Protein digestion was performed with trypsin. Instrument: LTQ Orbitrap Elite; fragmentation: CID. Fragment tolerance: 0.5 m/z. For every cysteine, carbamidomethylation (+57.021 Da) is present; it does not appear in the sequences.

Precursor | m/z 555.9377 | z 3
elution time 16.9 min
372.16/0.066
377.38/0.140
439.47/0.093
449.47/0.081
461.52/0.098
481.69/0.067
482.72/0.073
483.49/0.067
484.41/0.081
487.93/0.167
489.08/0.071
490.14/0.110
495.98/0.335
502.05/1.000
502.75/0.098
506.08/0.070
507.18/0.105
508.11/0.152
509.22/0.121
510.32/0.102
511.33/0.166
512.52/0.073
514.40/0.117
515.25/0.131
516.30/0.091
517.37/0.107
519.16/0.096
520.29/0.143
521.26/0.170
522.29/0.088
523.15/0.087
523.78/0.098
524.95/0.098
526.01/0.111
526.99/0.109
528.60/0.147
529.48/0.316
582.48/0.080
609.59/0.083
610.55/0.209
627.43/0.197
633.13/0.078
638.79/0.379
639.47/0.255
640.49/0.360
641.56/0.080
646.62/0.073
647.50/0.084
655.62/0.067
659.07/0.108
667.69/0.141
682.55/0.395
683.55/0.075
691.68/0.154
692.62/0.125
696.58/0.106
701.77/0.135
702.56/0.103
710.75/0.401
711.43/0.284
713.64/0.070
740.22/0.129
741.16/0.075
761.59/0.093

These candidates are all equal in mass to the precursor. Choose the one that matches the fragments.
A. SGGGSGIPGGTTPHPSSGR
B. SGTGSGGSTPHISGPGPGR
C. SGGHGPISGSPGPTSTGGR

(B)

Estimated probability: 99%
Fragment ions: {"y(16)^2+": 710.75, "y(15)^2+": 682.55, "y(14)^2+": 638.79, "y(13)^2+": 610.55, "y(7)": 627.43, "y(10)^2+": 487.93, "b(12)^2+": 520.29, "y(9)^2+": 439.47, "y(17)^2+": 761.59, "b(5)-H2O": 372.16}